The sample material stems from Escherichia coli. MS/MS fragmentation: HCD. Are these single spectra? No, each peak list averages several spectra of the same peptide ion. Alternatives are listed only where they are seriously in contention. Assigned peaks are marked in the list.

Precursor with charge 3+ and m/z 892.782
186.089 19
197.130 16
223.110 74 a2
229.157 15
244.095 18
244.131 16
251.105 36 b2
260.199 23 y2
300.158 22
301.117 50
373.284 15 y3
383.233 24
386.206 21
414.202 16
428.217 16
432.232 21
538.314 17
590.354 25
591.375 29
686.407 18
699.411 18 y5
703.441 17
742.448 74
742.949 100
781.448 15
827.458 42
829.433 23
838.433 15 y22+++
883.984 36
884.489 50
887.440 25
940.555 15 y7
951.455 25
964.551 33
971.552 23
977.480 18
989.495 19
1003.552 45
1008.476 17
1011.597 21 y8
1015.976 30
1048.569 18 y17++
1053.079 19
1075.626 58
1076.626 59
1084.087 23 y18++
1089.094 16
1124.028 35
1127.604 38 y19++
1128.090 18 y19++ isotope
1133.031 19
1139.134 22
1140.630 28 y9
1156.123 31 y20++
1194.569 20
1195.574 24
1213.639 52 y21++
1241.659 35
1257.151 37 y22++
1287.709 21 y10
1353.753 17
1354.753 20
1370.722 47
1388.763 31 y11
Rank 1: YSDGSANNLTHKTFEAIQYYLLK (confident, 99%)
Mods: none | Formula: C122H182N30O38 | Calculated mass: 2675.3231 Da | Cleavages seen: 14 of 22 | Protein: Ribonucleoside-diphosphate reductase 1 subunit alpha (nrdA, P00452) | Residues: 531-553